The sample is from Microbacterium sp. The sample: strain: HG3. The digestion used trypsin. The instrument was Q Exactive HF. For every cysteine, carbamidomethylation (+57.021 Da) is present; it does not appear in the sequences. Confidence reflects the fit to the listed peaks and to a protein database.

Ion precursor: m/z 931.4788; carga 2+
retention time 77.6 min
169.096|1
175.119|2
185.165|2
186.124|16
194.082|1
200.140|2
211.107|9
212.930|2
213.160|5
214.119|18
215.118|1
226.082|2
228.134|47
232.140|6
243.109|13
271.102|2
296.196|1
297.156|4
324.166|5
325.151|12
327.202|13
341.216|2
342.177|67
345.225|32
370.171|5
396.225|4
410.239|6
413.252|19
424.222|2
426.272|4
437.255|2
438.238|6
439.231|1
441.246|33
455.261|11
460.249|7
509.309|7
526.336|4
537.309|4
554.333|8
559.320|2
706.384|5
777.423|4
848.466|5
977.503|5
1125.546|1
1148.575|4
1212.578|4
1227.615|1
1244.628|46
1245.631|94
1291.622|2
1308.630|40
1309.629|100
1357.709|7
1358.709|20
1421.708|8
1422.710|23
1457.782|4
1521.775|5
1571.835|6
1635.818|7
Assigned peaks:
b3 342.177
b2 228.134
y12-CH4SO 1244.628
y12 1308.630
b4 441.246
y3 345.225
a4 413.252
int. NVL 327.202
b3-NH3 325.151
int. QNVL 455.261
b2-NH3 211.107
b5 554.333
y13 1421.708
y13-CH4SO 1357.709
y4 460.249
y2 232.140
b3-H2O 324.166
y6 706.384
y8 848.466
y9 977.503
y7 777.423
a5 526.336
b5-NH3 537.309
y1 175.119
y5 559.320
a2 200.140
b4-NH3 424.222
Top hit: VQNVLPSM[Oxidation]EAAFVDIGR
Match confidence: 99%
Molecular formula: C81H132N22O26S
Mass error: +1.4 ppm
Cleavages seen: 13 of 16
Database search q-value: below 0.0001
Stretches of unproven order: V1-Q2, P6-M8